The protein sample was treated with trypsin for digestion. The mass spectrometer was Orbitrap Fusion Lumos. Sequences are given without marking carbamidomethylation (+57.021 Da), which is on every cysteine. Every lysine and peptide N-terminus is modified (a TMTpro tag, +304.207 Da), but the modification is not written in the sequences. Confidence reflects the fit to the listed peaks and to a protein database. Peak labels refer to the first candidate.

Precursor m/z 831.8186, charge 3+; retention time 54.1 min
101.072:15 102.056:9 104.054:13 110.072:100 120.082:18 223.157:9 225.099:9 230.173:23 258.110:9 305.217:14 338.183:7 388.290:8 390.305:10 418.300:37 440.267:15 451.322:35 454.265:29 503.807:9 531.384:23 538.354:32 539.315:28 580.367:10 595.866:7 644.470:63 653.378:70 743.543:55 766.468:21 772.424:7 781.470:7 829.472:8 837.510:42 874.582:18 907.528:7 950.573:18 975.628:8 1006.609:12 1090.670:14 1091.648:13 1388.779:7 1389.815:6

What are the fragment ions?
y1 451.322, y2 538.354, y3 653.378, y4 766.468, y5 837.510, y6 950.573, b1 418.300, b2 531.384, b3 644.470, b4 743.543, b5 874.582, b6 975.628, b7 1090.670, b11²⁺ 772.424, b10-H2O 1388.779, a1 390.305, internal SH 225.099, internal SHL 338.183, imm. Q 101.072, imm. M 104.054, imm. H 110.072, intact tag 305.217

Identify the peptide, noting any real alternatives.
LLLVMTDQTSHLALDSK
Estimated confidence: 0.99

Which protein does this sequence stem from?
Integrin beta-8 (Itgb8, Q0VBD0), residues 279 to 295.

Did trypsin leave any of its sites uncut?
None were missed.